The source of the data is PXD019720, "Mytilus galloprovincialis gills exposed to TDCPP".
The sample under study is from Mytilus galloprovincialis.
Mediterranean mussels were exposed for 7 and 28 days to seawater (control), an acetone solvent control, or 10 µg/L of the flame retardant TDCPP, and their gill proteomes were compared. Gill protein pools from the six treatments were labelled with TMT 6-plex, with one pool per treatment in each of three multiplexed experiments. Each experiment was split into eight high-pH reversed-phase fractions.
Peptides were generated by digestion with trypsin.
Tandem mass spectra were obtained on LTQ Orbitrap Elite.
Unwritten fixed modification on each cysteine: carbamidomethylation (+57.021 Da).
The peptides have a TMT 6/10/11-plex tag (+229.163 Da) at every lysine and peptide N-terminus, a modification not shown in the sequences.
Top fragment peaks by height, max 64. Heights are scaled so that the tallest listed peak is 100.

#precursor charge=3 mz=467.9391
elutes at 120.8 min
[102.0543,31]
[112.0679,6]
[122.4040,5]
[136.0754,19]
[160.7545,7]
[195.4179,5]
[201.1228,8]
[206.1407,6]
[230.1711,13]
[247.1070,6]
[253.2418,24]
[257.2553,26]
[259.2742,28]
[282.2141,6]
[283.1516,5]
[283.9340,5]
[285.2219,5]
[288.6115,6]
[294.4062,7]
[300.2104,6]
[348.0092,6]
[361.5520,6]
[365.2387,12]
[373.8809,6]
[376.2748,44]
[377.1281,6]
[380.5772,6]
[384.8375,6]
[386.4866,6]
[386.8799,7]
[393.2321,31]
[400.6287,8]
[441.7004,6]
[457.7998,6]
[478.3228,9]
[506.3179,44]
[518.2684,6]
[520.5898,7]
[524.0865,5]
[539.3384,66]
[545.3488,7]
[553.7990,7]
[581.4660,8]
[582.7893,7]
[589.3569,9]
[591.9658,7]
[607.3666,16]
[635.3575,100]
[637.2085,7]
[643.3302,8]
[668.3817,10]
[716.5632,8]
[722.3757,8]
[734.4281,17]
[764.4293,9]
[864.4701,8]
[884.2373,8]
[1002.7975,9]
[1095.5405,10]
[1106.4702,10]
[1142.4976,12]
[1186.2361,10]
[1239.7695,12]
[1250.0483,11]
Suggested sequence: YLEVEYK - very high
Mass error: -0.2 ppm
Cleavages seen: 6 of 6
Precursor neutral mass: 1400.795 Da
Order taken from the database: none
Peak identities: 376.27 y1 | 539.34 y2 | 668.38 y3 | 393.23 b1 | 506.32 b2 | 635.36 b3 | 734.43 b4 | 365.24 a1 | 478.32 a2 | 607.37 a3 | 102.05 imm E | 136.08 imm Y | 230.17 whole tag